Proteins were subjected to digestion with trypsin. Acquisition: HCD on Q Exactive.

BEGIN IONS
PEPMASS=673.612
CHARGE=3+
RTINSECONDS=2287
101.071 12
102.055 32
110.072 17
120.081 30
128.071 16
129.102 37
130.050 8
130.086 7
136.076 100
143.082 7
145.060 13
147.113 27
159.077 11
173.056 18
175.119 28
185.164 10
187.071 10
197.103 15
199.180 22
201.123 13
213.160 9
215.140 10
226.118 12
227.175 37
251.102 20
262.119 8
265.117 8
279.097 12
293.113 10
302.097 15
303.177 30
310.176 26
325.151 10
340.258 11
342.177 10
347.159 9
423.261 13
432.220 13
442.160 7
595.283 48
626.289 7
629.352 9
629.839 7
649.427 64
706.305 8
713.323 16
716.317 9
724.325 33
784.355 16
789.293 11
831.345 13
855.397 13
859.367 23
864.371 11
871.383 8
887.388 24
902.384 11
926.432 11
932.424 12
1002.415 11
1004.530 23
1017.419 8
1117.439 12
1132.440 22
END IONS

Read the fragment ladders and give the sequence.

Precursor (3+) at m/z 673.612: neutral mass 2017.814 Da.

From a start of water plus a proton (19.018), the y ions read from the C-terminal end:
y1 175.119: +156.101 = R
y2 303.177: +128.058 = Q
y3 432.220: +129.043 = E
y4 595.283: +163.063 = Y
y5 724.325: +129.042 = E
y6 887.388: +163.063 = Y
y7 1002.415: +115.027 = D
y8 1117.439: +115.024 = possibly D
The last y ion falls 901.38 short of MH+, which corresponds to a gap that this step does not resolve

b-ion series, N-terminus onward, starting at 1.007 (a proton):
b2 173.056: +172.049 = maybe D + G; order not shown
b3 302.097: +129.041 = E
b? 789.293: +487.196 = a gap that this step does not resolve
b? 902.384: +113.091 = L/I
b? 1017.419: +115.035 = possibly D
b? 1132.440: +115.021 = D

Reading, N- to C-terminus: [172.049 Da]E[487.196 Da]L[115.035 Da]DYEYEQR (unresolved stretches are given as masses). Leu and Ile weigh the same, so both are written L.

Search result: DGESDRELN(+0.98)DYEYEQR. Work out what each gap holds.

- DG: calculated 172.048, observed 172.049
- SDRE: calculated 487.203, observed 487.196
- N(+0.98): calculated 115.027, observed 115.035
Peptide mass: 2017.814 Da (calculated).

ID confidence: 99%
Labelled peaks: 101.07: immonium Q; 102.06: immonium E; 136.08: immonium Y; 145.06: a2; 173.06: b2; 175.12: y1; 302.10: b3; 303.18: y2; 432.22: y3; 595.28: y4; 724.33: y5; 789.29: b7; 859.37: y13++; 887.39: y6; 902.38: b8; 1002.42: y7; 1017.42: b9; 1117.44: y8; 1132.44: b10